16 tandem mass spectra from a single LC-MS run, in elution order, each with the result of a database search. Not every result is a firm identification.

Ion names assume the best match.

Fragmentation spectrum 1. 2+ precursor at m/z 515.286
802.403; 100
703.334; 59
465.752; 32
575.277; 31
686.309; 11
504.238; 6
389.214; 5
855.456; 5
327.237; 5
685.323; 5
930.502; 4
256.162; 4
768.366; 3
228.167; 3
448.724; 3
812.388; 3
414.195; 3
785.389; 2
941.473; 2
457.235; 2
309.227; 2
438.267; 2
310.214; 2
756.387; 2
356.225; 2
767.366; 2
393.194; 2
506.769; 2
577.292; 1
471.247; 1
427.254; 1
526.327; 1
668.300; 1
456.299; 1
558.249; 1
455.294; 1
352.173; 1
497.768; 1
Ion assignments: y3 at 389.214 | y4 at 504.238 | y5 at 575.277 | y6 at 703.334 | y6²⁺ at 352.173 | y7 at 802.403 | y8 at 930.502 | y8²⁺ at 465.752 | b2 at 228.167 | b3 at 327.237 | b4 at 455.294 | b5 at 526.327 | b8 at 855.456 | y5-NH3 at 558.249 | y6-H2O at 685.323 | y6-NH3 at 686.309 | y7-NH3 at 785.389 | y7-NH3²⁺ at 393.194 | y8-NH3²⁺ at 457.235 | b3-H2O at 309.227 | b3-NH3 at 310.214 | b4-NH3 at 438.267 | p-NH3²⁺ at 506.769 | int. KVQ at 356.225 | int. VQAD at 414.195
Best candidate: VKVQADVDR
Posterior probability: 0.99

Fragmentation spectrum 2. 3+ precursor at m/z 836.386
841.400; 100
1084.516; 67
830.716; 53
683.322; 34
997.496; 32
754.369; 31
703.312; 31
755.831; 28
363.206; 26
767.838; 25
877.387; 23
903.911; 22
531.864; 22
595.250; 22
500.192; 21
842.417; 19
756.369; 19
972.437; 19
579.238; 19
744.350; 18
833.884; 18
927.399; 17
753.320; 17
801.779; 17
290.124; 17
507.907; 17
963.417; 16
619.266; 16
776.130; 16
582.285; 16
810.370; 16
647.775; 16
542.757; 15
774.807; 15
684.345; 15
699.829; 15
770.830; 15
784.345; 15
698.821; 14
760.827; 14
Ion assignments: y6 at 582.285 | y7 at 683.322 | y8 at 754.369 | y9 at 841.400 | y11 at 997.496 | y12 at 1084.516 | y12²⁺ at 542.757 | y15-H2O²⁺ at 684.345 | p-NH3³⁺ at 830.716
Best candidate: GTSSSASGSGGAGGTTSISGVSATGYTGGK
Posterior probability: 0.60

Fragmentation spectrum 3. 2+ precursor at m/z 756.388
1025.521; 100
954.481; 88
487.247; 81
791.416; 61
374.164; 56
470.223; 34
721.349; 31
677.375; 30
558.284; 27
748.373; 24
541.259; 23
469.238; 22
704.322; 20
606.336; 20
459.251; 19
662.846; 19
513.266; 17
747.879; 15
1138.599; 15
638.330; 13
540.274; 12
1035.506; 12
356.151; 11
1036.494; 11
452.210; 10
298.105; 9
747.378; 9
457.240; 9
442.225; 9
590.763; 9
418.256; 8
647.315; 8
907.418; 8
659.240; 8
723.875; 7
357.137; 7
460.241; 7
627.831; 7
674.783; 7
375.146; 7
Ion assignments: y4 at 418.256 | y6 at 606.336 | y7 at 677.375 | y8 at 791.416 | y9 at 954.481 | y10 at 1025.521 | y10²⁺ at 513.266 | y11 at 1138.599 | b4 at 374.164 | b5 at 487.247 | b6 at 558.284 | b7 at 721.349 | b4-H2O at 356.151 | b4-NH3 at 357.137 | b5-H2O at 469.238 | b5-NH3 at 470.223 | b6-H2O at 540.274 | b6-NH3 at 541.259 | b7-NH3 at 704.322 | a5 at 459.251 | p-H2O²⁺ at 747.378 | p-NH3²⁺ at 747.879
Best candidate: TSANIAYNASTATVK
Posterior probability: 0.90

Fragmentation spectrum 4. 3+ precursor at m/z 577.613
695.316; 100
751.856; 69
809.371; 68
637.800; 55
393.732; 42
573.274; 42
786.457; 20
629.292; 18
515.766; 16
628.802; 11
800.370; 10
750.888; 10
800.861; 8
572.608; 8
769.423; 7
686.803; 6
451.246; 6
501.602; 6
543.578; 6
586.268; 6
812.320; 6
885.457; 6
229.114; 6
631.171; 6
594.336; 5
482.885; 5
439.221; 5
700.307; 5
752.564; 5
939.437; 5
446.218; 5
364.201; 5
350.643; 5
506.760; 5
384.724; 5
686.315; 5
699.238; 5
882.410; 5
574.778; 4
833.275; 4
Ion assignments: y7 at 786.457 | y7²⁺ at 393.732 | y8²⁺ at 451.246 | y9²⁺ at 515.766 | y10²⁺ at 573.274 | y11²⁺ at 637.800 | y12²⁺ at 695.316 | y13²⁺ at 751.856 | y14²⁺ at 809.371 | b5 at 586.268 | y7-NH3 at 769.423 | y7-H2O²⁺ at 384.724 | y9-H2O²⁺ at 506.760 | y11-H2O²⁺ at 628.802 | y11-NH3²⁺ at 629.292 | y12-H2O²⁺ at 686.315 | y12-NH3²⁺ at 686.803 | y14-H2O²⁺ at 800.370 | y14-NH3²⁺ at 800.861 | b4-H2O at 439.221 | b7-H2O at 812.320
Best candidate: LDLDEDEDPSLGTRR
Posterior probability: 0.99

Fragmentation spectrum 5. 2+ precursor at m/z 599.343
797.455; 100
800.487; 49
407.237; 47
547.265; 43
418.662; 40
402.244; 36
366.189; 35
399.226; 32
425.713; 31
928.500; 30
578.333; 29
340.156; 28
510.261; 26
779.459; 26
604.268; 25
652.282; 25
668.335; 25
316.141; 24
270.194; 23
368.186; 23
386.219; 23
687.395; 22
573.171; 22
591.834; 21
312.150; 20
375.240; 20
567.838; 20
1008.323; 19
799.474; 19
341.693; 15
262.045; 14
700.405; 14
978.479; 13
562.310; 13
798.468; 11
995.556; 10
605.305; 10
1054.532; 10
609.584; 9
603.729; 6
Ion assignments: y4 at 402.244 | y7 at 700.405 | y8 at 797.455 | y8²⁺ at 399.226 | y9 at 928.500 | b2 at 270.194 | int. PGQIGG at 510.261
Best candidate: IRMPGQIGGLR
Posterior probability: 0.90

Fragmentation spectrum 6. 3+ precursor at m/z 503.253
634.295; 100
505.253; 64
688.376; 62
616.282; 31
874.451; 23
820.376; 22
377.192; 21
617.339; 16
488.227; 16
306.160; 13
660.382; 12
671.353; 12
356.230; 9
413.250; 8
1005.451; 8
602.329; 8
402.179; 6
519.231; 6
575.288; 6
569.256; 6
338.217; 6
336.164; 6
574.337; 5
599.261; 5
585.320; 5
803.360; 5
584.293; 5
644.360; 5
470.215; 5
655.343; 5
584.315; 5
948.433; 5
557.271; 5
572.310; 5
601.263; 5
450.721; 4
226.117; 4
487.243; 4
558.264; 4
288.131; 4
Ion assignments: y2 at 306.160 | y3 at 377.192 | y4 at 505.253 | y5 at 634.295 | y6 at 820.376 | y8 at 948.433 | y9 at 1005.451 | b3 at 356.230 | b6 at 617.339 | b7 at 688.376 | b8 at 874.451 | y4-H2O at 487.243 | y4-NH3 at 488.227 | y5-H2O at 616.282 | y6-NH3²⁺ at 402.179 | b2-NH3 at 226.117 | b3-H2O at 338.217 | b7-NH3 at 671.353 | b10-H2O²⁺ at 557.271 | a7 at 660.382
Best candidate: NKIFGGAWEQAMR
Posterior probability: 0.99

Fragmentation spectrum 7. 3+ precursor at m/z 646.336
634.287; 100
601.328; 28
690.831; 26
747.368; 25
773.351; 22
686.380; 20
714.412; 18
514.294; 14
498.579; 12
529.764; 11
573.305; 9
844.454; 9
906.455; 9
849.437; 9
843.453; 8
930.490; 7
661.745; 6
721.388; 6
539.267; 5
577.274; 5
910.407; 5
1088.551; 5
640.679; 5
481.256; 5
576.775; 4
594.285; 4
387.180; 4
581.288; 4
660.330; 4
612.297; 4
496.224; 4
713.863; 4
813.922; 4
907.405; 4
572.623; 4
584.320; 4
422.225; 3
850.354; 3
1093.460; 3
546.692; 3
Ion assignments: y4 at 514.294 | y5 at 601.328 | y6 at 714.412 | y7 at 843.453 | y7²⁺ at 422.225 | y8 at 930.490 | y10 at 1088.551 | b5 at 573.305 | b6 at 686.380 | b7 at 849.437 | b8 at 906.455 | b11²⁺ at 612.297 | b10-NH3²⁺ at 539.267 | b12-NH3²⁺ at 660.330
Best candidate: TRLSDLYGTSEISPELR
Posterior probability: 0.99

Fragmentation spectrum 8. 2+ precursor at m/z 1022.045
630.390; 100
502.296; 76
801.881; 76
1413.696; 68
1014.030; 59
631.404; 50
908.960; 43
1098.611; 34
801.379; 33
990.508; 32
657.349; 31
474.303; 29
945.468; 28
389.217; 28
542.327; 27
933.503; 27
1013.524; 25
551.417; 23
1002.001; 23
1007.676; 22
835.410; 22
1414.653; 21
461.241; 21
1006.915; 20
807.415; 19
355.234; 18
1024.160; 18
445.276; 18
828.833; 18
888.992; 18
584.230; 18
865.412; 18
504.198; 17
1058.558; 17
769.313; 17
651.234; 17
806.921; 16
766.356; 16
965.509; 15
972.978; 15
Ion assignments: y4 at 461.241 | y9 at 945.468 | y10 at 1058.558 | y13 at 1413.696 | y15²⁺ at 806.921 | y16²⁺ at 835.410 | y17²⁺ at 908.960 | y18²⁺ at 965.509 | b5 at 502.296 | b6 at 630.390 | b10 at 1098.611 | a5 at 474.303 | p-NH3²⁺ at 1013.524 | int. IFGA at 389.217 | p-NH3²⁺ iso1 at 1014.030
Best candidate: LIFGAKPEELGINAETGQR
Posterior probability: 0.90

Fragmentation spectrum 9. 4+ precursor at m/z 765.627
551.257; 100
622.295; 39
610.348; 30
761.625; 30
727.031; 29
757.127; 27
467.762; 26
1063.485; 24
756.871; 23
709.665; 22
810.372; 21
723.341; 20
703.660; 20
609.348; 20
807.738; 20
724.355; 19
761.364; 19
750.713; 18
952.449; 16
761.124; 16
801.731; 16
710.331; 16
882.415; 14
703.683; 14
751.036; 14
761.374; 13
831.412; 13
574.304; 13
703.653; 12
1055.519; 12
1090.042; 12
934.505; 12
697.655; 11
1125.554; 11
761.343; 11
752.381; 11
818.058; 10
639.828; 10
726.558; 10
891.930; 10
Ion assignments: y5 at 551.257 | y6 at 622.295 | y7 at 723.341 | y8 at 810.372 | y10 at 952.449 | y17²⁺ at 891.930 | y20²⁺ at 1063.485 | b5 at 609.348 | b8 at 934.505 | b8²⁺ at 467.762 | b19²⁺ at 1090.042 | b19³⁺ at 727.031 | b20²⁺ at 1125.554 | b20³⁺ at 750.713 | y14-NH3²⁺ at 724.355 | p-H2O⁴⁺ at 761.124 | p-NH3⁴⁺ at 761.374 | p-NH3⁴⁺ iso1 at 761.625
Best candidate: MKVHIPVEPDMGNFRQEVAASTAGMSTR
Posterior probability: 0.90

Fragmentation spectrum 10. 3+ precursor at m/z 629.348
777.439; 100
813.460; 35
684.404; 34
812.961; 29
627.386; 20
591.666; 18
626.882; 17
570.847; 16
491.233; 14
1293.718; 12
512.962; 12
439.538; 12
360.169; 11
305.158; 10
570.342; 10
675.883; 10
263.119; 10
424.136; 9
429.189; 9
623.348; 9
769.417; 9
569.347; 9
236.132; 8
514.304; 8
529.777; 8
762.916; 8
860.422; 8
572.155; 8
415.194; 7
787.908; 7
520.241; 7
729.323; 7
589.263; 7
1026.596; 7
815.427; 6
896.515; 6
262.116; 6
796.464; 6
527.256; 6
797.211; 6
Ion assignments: y9 at 1026.596 | y10²⁺ at 570.342 | y11²⁺ at 626.882 | y12²⁺ at 684.404 | y13²⁺ at 777.439 | y14²⁺ at 812.961 | b3 at 262.116 | b8 at 860.422 | y12-NH3²⁺ at 675.883 | b7-H2O at 729.323 | p-H2O³⁺ at 623.348 | int. WDI at 415.194 | y11²⁺ iso1 at 627.386 | y14²⁺ iso1 at 813.460
Best candidate: GGFAWDILGIQNNKKPK
Posterior probability: 0.90

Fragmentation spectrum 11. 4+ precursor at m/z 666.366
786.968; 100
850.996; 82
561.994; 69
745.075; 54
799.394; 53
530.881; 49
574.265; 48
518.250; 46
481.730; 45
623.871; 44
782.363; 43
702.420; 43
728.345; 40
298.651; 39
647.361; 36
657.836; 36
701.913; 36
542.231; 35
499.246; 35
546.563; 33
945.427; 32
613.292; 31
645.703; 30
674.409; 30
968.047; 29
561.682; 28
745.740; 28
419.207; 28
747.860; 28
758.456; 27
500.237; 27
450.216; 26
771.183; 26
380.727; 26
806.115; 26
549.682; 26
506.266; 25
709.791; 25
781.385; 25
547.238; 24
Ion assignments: y6 at 647.361 | y7²⁺ at 380.727 | y12²⁺ at 623.871 | y14²⁺ at 701.913 | y15²⁺ at 758.456 | y16²⁺ at 786.968 | y17²⁺ at 850.996 | y19²⁺ at 968.047 | y19³⁺ at 645.703 | y22³⁺ at 745.075 | b7 at 728.345 | b8 at 799.394 | b5-H2O at 499.246 | b5-NH3 at 500.237 | b8-H2O at 781.385 | b8-NH3 at 782.363 | b9-NH3 at 945.427 | y14²⁺ iso1 at 702.420
Best candidate: TQSISPNAYQGLGVSGLTKLVTDGKK
Posterior probability: 0.90

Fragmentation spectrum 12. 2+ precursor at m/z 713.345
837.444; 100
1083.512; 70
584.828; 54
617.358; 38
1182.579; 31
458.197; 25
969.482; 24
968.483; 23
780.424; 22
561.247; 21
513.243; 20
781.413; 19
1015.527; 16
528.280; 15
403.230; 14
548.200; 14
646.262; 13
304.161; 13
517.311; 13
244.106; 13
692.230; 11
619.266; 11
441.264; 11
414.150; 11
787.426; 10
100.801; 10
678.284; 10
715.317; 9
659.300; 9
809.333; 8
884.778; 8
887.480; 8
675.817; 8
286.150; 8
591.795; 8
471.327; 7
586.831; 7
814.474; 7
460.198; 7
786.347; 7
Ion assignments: y2 at 304.161 | y3 at 403.230 | y5 at 617.358 | y6 at 780.424 | y7 at 837.444 | y8 at 968.483 | y9 at 1083.512 | y10 at 1182.579 | y10²⁺ at 591.795 | b2 at 244.106 | b4 at 458.197 | b6 at 646.262 | b7 at 809.333 | y2-H2O at 286.150 | y11-H2O²⁺ at 675.817 | y8 iso1 at 969.482
Best candidate: GWVDMGYTIVER
Posterior probability: 0.99

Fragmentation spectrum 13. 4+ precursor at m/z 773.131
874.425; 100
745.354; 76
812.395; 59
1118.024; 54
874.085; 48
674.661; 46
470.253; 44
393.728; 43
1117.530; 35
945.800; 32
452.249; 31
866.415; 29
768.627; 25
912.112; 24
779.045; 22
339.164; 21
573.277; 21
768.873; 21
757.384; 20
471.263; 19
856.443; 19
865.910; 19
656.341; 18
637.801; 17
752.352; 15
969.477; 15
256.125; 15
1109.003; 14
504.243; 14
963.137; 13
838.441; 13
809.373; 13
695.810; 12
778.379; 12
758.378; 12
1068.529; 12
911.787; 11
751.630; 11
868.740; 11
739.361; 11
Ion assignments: y7²⁺ at 393.728 | y10²⁺ at 573.277 | y11²⁺ at 637.801 | y14²⁺ at 809.373 | y15²⁺ at 865.910 | y17³⁺ at 674.661 | y19²⁺ at 1117.530 | y19³⁺ at 745.354 | y20³⁺ at 778.379 | y22³⁺ at 874.085 | y23³⁺ at 911.787 | b3 at 256.125 | b5 at 470.253 | b6 at 656.341 | b7 at 757.384 | b8 at 856.443 | b10 at 1068.529 | y19-NH3²⁺ at 1109.003 | b4-H2O at 339.164 | b5-H2O at 452.249 | b8-H2O at 838.441 | p-H2O⁴⁺ at 768.627 | p-NH3⁴⁺ at 768.873 | int. PDYK at 504.243 | y15²⁺ iso1 at 866.415 | y22³⁺ iso1 at 874.425 | y19²⁺ iso1 at 1118.024
Best candidate: SPATLWTVPDYKLDLDEDEDPSLGTRR
Posterior probability: 0.90

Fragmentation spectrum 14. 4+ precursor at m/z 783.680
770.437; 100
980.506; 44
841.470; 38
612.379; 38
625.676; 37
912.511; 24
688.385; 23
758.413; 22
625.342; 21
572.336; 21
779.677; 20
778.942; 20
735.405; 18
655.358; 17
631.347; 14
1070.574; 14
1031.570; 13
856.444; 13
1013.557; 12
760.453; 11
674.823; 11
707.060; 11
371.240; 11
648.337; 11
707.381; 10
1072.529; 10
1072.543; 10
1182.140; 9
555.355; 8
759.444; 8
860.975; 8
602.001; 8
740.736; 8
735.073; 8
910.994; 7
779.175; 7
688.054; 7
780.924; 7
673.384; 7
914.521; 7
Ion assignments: y5 at 572.336 | y6 at 673.384 | y7 at 770.437 | y8 at 841.470 | y9 at 912.511 | y10 at 1013.557 | y11 at 1070.574 | b15²⁺ at 778.942 | b17²⁺ at 910.994 | b18³⁺ at 631.347 | b20²⁺ at 1031.570 | b20³⁺ at 688.054 | b21³⁺ at 707.060 | b22³⁺ at 740.736 | p-H2O⁴⁺ at 779.175
Best candidate: ALKDDAVLIAARGYVYTAAVGTAAPTPSQLK
Posterior probability: 0.90

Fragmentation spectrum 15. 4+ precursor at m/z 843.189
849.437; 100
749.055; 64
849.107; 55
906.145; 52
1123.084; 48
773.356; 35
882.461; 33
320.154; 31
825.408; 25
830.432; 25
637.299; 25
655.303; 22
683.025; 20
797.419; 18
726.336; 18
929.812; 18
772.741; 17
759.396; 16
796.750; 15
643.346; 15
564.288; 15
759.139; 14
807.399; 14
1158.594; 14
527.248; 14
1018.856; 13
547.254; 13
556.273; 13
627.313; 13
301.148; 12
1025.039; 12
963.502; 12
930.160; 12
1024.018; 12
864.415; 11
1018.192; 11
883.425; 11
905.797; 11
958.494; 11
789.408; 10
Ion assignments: y4 at 547.254 | y6 at 773.356 | y17²⁺ at 1024.018 | y17³⁺ at 683.025 | y19²⁺ at 1123.084 | y19³⁺ at 749.055 | y20²⁺ at 1158.594 | y20³⁺ at 772.741 | y23³⁺ at 849.107 | y25³⁺ at 905.797 | b3 at 320.154 | b6 at 655.303 | b7 at 726.336 | b8 at 825.408 | b6-H2O at 637.299 | b8-H2O at 807.399 | b9-H2O at 864.415 | a6 at 627.313 | int. GTAA at 301.148 | int. YVYT at 527.248 | y23³⁺ iso1 at 849.437
Best candidate: GYVYTAAVGTAAPTPSQLKLIDLEHPEAWDR
Posterior probability: 0.90

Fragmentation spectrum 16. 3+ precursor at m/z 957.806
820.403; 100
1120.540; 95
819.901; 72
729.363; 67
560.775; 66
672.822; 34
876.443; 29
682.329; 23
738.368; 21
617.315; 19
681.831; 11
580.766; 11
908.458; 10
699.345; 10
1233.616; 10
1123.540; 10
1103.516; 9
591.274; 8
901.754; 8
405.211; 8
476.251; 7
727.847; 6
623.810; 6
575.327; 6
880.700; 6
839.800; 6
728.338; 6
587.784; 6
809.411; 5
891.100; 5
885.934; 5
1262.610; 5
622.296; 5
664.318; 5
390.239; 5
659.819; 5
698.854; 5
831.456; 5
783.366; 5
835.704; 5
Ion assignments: y4 at 575.327 | y7 at 908.458 | y9 at 1120.540 | y9²⁺ at 560.775 | y10 at 1233.616 | y10²⁺ at 617.315 | y11²⁺ at 698.854 | y23²⁺ at 1262.610 | b4 at 405.211 | b5 at 476.251 | b6 at 591.274 | b11 at 1103.516 | y15-NH3²⁺ at 876.443 | int. LYL at 390.239
Best candidate: AIYGADGNEIVSATLYLPDTTMTWLR
Posterior probability: 0.90

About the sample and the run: Species of origin: Mycobacterium phage Bxb1. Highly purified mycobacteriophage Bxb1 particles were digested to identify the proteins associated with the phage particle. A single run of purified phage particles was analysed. The sample: material: purified phage particles; extract: SDS lysate, S-trap tryptic digest. The digest was prepared with trypsin. The instrument used was timsTOF Pro 2.